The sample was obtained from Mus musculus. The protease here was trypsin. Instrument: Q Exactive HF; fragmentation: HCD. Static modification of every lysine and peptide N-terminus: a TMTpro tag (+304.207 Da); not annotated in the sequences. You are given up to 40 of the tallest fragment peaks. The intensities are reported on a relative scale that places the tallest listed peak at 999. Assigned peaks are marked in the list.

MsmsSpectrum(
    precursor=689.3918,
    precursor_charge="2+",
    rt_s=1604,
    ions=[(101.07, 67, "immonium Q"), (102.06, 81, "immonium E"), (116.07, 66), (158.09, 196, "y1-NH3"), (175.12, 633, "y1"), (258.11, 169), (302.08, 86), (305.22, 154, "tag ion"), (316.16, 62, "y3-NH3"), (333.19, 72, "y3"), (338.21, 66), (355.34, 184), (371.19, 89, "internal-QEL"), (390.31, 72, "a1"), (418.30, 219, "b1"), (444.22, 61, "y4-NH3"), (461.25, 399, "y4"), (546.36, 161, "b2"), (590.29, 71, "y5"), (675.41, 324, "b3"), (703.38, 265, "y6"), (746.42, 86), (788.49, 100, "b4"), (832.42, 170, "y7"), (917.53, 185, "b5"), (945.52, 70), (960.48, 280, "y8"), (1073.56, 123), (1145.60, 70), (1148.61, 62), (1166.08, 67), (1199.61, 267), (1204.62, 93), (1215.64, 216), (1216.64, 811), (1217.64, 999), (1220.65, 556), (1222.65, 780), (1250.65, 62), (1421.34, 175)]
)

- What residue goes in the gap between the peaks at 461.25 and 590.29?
  Delta = 129.04; match: glutamate (E) (residue mass 129.04).

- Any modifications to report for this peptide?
  Negative.

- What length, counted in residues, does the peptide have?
  Residue count: 9.

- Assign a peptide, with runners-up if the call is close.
  IQELEQSAR (confidence 0.99)

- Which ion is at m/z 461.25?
  It is y4 at m/z 461.25: the last 4 residues (QSAR), charge 1+.

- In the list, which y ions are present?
  y1, y3, y4, y5, y6, y7 and y8.

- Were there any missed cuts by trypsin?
  No.